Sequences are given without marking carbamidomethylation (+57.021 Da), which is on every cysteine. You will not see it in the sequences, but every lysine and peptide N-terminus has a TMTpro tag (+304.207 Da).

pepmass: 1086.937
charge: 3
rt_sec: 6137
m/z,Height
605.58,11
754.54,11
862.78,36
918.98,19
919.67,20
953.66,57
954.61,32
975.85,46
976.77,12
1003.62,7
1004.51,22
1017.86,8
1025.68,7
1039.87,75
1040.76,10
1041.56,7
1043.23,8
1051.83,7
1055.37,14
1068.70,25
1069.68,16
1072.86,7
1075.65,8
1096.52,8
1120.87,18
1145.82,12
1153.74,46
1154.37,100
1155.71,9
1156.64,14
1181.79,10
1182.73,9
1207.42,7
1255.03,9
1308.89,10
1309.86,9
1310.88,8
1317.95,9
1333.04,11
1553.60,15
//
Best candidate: NQKDDVAQTDLLQIDPNFGSK [confident, 99%]
Modifications: only the fixed ones | Formula: C124[13C]21H235N31[15N]6O46 | Theoretical neutral mass: 3257.7714 Da | Cleavages seen: 10 of 20 | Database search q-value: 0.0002 | Taxon: Homo sapiens | Measured neutral mass: 3257.789 Da | Residues the ladder does not order: N1-D5, A7-Q8, T9-D10, P16-F18, G19-K21
Marked peaks: y6 (953.66) | y7 (1068.70) | y8 (1181.79) | y16 2+ (1025.68) | b5 2+ (605.58) | b6 (1308.89) | b8 2+ (754.54) | b10 2+ (862.78) | b11 2+ (918.98) | b12 2+ (975.85) | b13 2+ (1039.87) | b14 2+ (1096.52) | b15 2+ (1153.74) | b18 2+ (1333.04) | y7-NH3 (1051.83) | y6 M+1 (954.61) | y7 M+1 (1069.68)

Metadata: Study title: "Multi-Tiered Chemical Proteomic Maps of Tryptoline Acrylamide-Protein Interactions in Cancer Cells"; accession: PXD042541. The specimen is from Homo sapiens. Recorded for this sample: strain: Ramos; material: cells. Enzymatic digestion was performed using trypsin. The fragmentation method was CID. The fragment scans are low resolution (about ±0.5 m/z).